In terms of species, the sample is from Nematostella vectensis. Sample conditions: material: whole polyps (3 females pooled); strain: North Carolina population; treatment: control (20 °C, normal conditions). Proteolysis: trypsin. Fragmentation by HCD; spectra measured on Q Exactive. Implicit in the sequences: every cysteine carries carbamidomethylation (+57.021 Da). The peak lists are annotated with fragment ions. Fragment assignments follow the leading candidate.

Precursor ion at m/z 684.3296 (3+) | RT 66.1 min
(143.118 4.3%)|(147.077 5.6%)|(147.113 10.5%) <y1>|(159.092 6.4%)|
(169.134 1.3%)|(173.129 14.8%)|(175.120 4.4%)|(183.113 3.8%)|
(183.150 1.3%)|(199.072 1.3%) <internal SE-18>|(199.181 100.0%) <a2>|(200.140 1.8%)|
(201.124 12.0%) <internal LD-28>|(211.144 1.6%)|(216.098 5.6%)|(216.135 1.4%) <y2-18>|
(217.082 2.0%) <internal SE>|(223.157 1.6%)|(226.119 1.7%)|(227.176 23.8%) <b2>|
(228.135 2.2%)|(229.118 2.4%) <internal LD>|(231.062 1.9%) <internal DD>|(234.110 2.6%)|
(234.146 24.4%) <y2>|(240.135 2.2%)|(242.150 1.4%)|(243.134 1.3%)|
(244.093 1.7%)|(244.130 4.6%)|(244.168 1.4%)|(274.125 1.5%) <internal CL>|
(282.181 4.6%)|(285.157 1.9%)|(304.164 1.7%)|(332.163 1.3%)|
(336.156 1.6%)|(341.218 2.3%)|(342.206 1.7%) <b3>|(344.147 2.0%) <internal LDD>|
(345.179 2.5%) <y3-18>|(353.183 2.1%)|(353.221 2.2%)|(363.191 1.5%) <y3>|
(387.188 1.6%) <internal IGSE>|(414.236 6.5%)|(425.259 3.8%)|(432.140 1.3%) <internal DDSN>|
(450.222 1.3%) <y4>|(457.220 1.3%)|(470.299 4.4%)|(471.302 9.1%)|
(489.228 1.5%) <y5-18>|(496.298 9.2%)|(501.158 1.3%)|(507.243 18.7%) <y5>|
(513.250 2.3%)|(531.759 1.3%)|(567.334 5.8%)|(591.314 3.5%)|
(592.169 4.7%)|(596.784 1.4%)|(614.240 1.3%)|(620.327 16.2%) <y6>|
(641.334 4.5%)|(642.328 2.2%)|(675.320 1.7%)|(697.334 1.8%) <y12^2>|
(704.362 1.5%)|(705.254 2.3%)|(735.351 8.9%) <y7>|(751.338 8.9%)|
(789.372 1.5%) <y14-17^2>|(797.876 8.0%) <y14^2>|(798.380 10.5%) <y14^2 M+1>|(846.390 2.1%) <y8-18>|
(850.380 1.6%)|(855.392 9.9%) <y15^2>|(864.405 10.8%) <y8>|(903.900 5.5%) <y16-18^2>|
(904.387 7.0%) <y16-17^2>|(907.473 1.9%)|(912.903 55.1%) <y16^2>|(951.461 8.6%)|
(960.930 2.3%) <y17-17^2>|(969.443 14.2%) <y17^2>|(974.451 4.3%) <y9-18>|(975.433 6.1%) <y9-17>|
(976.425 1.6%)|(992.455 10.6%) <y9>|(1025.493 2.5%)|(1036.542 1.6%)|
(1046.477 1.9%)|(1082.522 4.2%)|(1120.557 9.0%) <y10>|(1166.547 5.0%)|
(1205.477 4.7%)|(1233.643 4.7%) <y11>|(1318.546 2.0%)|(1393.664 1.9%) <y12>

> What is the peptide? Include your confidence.
#1 LLDDSNCLKQEDIGSESK [0.99]

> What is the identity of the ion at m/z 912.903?
m/z 912.903 corresponds to y16^2, i.e. the last 16 residues (DDSNCLKQEDIGSESK), charge 2+.

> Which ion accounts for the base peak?
What appears at m/z 199.181 is a2, namely the first 2 residues (LL), charge 1+, minus CO.